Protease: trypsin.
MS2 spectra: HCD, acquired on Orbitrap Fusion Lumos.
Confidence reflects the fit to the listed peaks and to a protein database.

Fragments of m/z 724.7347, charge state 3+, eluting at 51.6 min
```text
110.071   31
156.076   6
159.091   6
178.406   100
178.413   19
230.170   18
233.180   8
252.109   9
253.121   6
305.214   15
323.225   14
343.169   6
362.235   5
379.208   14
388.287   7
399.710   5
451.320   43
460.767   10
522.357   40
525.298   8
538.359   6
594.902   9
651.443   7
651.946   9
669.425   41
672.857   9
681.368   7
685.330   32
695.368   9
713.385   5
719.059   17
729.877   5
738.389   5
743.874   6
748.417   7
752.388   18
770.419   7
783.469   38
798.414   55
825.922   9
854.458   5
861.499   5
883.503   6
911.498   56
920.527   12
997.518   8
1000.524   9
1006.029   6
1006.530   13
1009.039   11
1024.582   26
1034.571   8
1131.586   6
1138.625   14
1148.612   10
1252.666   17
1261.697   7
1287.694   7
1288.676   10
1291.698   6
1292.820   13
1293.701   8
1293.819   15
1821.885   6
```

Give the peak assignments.
  451.320 y1
  522.357 y2
  669.425 y3
  783.469 y4
  920.527 y5
  460.767 y5++
  1034.571 y6
  1148.612 y7
  1261.697 y8
  362.235 b1
  525.298 b2
  685.330 b3
  798.414 b4
  911.498 b5
  1024.582 b6
  1138.625 b7
  1252.666 b8
  695.368 b9++
  752.388 b10++
  825.922 b11++
  1131.586 y7-NH3
  743.874 b10-NH3++
  770.419 a4
  883.503 a5
  719.059 parent-NH3+++
  252.109 internal-NH
  110.071 immonium H
  305.214 intact tag

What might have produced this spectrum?
(+304.21)-GYC(+57.02)LIINNHNFAK(+304.21)
P(correct): 99%

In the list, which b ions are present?
b1, b2, b3, b4, b5, b6, b7, b8, b9, b10 and b11.